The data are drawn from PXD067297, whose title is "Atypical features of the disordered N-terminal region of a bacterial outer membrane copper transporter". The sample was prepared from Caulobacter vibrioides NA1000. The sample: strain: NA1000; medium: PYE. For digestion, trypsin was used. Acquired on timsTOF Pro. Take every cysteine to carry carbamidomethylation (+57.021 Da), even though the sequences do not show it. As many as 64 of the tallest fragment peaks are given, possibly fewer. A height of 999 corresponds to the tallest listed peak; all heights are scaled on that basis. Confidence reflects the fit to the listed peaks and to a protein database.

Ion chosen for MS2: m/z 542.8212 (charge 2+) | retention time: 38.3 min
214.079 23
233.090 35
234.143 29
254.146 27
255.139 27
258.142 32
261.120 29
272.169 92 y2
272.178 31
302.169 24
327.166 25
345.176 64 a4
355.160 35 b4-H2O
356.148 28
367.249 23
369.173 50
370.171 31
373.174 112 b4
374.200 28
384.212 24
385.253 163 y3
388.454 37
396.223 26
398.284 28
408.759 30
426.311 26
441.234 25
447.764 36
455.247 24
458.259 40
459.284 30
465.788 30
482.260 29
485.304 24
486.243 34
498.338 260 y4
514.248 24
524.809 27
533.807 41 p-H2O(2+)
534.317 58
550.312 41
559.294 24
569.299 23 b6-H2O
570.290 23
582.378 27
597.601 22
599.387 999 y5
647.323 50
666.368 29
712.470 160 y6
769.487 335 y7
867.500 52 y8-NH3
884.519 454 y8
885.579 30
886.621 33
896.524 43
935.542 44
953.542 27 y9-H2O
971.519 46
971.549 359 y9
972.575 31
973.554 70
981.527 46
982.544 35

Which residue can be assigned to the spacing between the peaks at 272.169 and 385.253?
The gap is 113.084, which matches leucine or isoleucine (L/I), residue mass 113.084.

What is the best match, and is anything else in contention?
LSDGLTILPR (confident)

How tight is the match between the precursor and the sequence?
The m/z should be 542.8217 in theory, so the error is -0.9 ppm.

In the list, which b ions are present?
b4.

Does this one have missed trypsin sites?
Zero missed sites.

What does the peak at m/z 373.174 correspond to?
The signal at m/z 373.174 is annotated b4: the first 4 residues (LSDG), charge 1+.